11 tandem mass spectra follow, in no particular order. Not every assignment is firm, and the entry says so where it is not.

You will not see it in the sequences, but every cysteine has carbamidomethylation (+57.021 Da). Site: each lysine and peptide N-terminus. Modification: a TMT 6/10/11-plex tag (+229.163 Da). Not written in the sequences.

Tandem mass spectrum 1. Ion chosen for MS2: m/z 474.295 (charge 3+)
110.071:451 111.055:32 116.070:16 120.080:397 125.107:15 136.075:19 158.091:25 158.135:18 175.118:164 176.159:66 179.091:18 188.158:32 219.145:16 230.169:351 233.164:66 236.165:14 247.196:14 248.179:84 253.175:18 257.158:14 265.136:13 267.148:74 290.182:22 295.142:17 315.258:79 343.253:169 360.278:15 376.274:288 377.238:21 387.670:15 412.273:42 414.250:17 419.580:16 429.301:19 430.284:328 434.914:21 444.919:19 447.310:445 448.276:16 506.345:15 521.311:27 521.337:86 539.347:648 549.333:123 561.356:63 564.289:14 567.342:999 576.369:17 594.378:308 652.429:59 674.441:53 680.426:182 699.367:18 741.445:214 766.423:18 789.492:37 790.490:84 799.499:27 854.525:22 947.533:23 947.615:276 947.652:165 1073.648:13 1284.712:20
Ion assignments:
mz,ion
110.071,imm. H
120.080,imm. F
230.169,tag ion
267.148,int. FF-CO
295.142,int. FF
315.258,a1
343.253,b1
376.274,y1
412.273,b2-H2O
414.250,b5^2+
429.301,y2-H2O
430.284,b2
447.310,y2
539.347,a3
549.333,b3-H2O
567.342,b3
576.369,y3-H2O
594.378,y3
652.429,a4
680.426,b4
741.445,y4
854.525,y5
Candidate: ISHLFFAK [confident, 99%]
Chemical formula: C64[13C]8H111N13[15N]2O14
From protein: Ubiquitin carboxyl-terminal hydrolase 7 (NEMVEDRAFT_v1g172482, A7SNG8)
Species: Nematostella vectensis
Precursor neutral mass: 1419.863 Da

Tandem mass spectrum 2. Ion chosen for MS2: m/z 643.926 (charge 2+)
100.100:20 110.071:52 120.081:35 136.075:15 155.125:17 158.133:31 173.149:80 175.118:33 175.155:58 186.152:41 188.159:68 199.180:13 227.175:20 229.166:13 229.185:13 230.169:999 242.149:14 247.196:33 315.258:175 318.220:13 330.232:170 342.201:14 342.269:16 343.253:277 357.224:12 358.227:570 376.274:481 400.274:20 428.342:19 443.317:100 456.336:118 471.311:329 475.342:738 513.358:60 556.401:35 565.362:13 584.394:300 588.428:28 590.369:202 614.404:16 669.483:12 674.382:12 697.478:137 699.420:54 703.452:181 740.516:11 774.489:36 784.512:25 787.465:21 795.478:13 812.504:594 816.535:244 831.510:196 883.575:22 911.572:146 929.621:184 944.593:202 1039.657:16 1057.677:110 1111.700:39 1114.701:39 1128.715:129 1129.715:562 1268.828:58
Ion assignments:
mz,ion
230.169,tag ion
315.258,a1
343.253,b1
376.274,y1
428.342,a2
456.336,b2
475.342,y2
513.358,b3
588.428,y3
699.420,b5
774.489,y5
784.512,a6
812.504,b6
831.510,y6
883.575,a7
911.572,b7
944.593,y7
Candidate: IIGEGLVK [leaning, 80%]
Precursor neutral mass: 1285.837 Da

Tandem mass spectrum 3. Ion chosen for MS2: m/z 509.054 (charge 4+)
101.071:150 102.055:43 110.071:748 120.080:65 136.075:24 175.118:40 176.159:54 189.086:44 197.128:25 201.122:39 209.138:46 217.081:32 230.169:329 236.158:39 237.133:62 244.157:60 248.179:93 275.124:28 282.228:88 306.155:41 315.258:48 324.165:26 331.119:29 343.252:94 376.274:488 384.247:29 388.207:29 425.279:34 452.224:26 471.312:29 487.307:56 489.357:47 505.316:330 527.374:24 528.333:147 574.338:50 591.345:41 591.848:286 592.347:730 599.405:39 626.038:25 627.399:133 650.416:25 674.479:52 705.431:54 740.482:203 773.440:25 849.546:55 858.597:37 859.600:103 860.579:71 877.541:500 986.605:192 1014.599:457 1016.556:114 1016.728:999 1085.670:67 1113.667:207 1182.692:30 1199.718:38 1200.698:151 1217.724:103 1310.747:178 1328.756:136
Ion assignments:
mz,ion
101.071,imm. Q
102.055,imm. E
110.071,imm. H
189.086,int. SE-CO
201.122,int. IS
209.138,int. HV-CO
217.081,int. SE
230.169,tag ion
237.133,int. HV
244.157,y2-H2O^2+
275.124,int. HH
306.155,int. HVS-H2O
315.258,a1
324.165,int. HVS
343.252,b1
376.274,y1
388.207,int. LHH
452.224,int. HVSQ
471.312,b2
487.307,y2-H2O
505.316,y2
528.333,b3
574.338,y3-H2O
591.848,b9-H2O^2+
592.347,y3
599.405,a4
627.399,b4
705.431,y4
740.482,b5
849.546,a6
877.541,b6
986.605,a7
1014.599,b7
1085.670,a8
1113.667,b8
1182.692,b9-H2O
1200.698,b9
1310.747,b10-H2O
1328.756,b10
Candidate: LQGVLHHVSQISEK [confident, 99%]
Chemical formula: C85[13C]8H155N23[15N]2O25
From protein: Dynactin subunit 2 (NEMVEDRAFT_v1g242304, A7S251)
Species: Nematostella vectensis
Precursor neutral mass: 2032.187 Da

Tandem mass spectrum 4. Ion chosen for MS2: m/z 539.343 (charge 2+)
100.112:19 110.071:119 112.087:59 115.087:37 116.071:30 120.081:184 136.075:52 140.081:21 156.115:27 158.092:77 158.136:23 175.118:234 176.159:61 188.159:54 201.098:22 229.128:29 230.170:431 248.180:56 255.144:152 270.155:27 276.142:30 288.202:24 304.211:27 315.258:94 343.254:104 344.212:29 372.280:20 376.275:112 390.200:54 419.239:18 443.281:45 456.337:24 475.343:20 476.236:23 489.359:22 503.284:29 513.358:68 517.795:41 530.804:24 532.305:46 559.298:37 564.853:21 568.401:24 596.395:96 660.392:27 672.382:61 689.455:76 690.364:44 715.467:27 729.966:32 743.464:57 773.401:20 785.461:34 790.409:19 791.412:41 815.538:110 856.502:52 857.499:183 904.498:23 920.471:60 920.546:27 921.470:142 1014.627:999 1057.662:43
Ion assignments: none made
Candidate: unknown
Precursor neutral mass: 1076.671 Da

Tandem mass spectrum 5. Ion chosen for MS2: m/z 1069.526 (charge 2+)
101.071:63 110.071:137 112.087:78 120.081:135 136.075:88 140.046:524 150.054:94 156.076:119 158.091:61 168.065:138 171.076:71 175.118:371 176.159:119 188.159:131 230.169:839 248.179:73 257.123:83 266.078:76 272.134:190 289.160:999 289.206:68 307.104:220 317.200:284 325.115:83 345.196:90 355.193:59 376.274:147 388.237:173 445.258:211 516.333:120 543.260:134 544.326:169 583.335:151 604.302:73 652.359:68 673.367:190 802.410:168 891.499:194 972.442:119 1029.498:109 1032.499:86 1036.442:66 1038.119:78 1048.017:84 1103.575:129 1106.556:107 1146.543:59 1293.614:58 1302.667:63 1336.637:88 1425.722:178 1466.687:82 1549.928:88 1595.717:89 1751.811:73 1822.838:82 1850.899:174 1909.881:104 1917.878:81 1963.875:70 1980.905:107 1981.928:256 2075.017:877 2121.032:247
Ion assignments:
mz,ion
101.071,imm. Q
112.087,imm. R-NH3
120.081,imm. F
158.091,y1-NH3
175.118,y1
230.169,tag ion
272.134,y2-NH3
289.160,y2
289.206,a1
317.200,b1
388.237,b2
445.258,b3
516.333,a4
544.326,b4
604.302,y5
673.367,b5
802.410,b6
1032.499,b8
1106.556,y10
1146.543,b10
1293.614,b11
1336.637,y12
Candidate: SAGVEETEGGFQITVDNR [confident, 99%]
Chemical formula: C87[13C]4H145N24[15N]O34
From protein: ATP synthase mitochondrial F1 complex assembly factor 2 (NEMVEDRAFT_v1g114659, A7SDZ9)
Species: Nematostella vectensis
Precursor neutral mass: 2137.037 Da

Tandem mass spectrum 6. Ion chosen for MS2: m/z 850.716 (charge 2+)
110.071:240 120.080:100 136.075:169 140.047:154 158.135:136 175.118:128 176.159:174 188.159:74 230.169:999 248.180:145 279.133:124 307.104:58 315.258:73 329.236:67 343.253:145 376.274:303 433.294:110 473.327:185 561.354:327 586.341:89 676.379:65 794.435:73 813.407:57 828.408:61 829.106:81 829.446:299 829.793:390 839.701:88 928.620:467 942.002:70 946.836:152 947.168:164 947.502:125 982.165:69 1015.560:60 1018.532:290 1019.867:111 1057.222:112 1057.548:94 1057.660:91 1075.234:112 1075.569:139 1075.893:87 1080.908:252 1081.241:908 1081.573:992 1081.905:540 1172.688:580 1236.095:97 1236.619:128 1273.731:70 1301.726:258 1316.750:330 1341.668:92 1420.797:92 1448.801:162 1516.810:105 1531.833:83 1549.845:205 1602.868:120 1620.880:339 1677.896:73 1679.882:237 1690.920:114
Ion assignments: none made
Candidate: unknown
Precursor neutral mass: 1699.417 Da

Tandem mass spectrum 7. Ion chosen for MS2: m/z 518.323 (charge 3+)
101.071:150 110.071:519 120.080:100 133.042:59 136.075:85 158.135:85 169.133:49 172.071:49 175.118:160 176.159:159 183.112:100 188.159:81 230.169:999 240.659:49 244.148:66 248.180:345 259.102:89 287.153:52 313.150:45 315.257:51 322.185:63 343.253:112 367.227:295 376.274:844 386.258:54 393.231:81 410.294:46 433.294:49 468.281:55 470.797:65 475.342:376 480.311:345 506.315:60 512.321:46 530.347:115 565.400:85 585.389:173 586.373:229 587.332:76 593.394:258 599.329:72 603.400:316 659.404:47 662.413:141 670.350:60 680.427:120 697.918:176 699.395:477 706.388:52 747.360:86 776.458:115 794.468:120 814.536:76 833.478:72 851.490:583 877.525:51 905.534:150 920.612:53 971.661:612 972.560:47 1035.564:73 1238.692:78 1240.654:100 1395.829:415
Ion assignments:
mz,ion
101.071,imm. Q
110.071,imm. H
172.071,int. NG
230.169,tag ion
240.659,b2^2+
259.102,int. SNG
367.227,b1
376.274,y1
475.342,y2
480.311,b2
512.321,precursor-H2O^3+
565.400,a3
585.389,y3-H2O
586.373,y3-NH3
593.394,b3
603.400,y3
662.413,b4-H2O
680.427,b4
776.458,b5-H2O
794.468,b5
833.478,b6-H2O
851.490,b6
Candidate: HLLSNGVQVK [confident, 99%]
Chemical formula: C64[13C]8H123N17[15N]2O18
From protein: glutamate carboxypeptidase II (NEMVEDRAFT_v1g116624, A7SFK9)
Species: Nematostella vectensis
Precursor neutral mass: 1551.947 Da

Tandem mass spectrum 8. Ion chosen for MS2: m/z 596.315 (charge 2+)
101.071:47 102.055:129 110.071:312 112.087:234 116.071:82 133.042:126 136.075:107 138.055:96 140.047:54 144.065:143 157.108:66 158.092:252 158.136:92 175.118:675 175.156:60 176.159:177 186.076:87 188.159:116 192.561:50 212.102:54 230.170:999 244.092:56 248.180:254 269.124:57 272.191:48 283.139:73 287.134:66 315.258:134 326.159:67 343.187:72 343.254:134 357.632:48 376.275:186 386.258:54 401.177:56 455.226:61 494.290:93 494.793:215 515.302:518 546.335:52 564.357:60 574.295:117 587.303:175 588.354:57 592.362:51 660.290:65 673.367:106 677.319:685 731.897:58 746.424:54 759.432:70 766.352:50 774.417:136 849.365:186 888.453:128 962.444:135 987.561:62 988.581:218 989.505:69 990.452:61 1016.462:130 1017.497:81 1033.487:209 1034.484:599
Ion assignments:
mz,ion
102.055,imm. E
112.087,imm. R-NH3
157.108,y1-H2O
158.092,y1-NH3
175.118,y1
230.170,tag ion
287.134,y2-NH3
315.258,a1
343.254,b1
401.177,y3-NH3
515.302,b3
587.303,precursor-H2O^2+
660.290,y6-NH3
673.367,b5
677.319,y6
746.424,a6
774.417,b6
849.365,y8
888.453,b7
989.505,a8
1017.497,b8
Candidate: LGDTGTNER [leaning, 75%]
Precursor neutral mass: 1190.615 Da

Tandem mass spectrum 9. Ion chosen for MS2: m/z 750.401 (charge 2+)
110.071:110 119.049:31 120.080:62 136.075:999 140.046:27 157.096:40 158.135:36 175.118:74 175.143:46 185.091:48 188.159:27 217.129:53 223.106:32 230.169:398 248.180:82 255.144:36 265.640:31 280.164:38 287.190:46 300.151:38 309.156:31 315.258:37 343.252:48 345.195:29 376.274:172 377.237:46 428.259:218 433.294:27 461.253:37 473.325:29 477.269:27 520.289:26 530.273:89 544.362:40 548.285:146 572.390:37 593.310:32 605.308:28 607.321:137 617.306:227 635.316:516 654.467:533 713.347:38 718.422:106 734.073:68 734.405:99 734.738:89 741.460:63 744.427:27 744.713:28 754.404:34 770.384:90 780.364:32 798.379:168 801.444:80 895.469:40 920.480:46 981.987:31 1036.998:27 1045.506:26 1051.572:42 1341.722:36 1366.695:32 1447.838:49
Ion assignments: none made
Candidate: unassigned
Precursor neutral mass: 1498.787 Da

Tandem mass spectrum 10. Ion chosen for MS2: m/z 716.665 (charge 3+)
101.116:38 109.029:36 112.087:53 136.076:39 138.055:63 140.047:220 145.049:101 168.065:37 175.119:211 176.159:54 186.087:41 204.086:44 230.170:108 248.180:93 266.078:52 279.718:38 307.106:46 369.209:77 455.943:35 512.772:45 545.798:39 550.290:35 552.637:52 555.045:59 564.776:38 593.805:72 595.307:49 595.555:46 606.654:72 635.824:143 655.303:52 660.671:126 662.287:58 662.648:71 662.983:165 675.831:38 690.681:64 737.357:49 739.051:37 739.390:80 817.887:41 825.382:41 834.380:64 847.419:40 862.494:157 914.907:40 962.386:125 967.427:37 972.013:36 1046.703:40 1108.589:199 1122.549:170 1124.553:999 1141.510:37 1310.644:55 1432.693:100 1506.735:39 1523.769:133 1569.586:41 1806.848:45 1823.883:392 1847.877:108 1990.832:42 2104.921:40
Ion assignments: none made
Candidate: none found
Precursor neutral mass: 2146.973 Da

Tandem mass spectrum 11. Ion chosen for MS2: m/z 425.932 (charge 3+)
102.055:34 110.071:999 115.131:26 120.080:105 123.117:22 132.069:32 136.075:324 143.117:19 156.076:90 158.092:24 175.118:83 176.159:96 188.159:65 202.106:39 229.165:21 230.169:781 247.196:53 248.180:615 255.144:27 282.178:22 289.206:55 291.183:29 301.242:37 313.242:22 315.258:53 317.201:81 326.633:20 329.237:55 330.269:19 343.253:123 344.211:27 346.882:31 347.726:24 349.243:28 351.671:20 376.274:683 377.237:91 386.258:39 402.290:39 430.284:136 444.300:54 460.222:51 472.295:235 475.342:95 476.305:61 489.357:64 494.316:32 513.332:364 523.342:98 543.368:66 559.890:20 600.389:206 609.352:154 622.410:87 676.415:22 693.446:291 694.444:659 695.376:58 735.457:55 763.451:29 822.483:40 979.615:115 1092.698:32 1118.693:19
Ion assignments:
mz,ion
110.071,imm. H
136.075,imm. Y
230.169,tag ion
289.206,a1
317.201,b1
376.274,y1
402.290,a2
430.284,b2
513.332,y2
543.368,b3
600.389,b4
735.457,a5
763.451,b5
Candidate: SLLGYHK [fairly confident, 85%]
Chemical formula: C54[13C]8H100N12[15N]2O14
From protein: Uncharacterized protein (NEMVEDRAFT_v1g94229, A7RUS9)
Species: Nematostella vectensis
Precursor neutral mass: 1274.774 Da

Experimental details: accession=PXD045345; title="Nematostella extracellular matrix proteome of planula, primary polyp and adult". The specimen is from Nematostella vectensis. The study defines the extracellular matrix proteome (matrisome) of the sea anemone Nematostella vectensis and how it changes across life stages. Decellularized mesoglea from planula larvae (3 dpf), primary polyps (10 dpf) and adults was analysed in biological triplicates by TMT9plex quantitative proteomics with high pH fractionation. Protein cleavage by trypsin. Recorded on Q Exactive.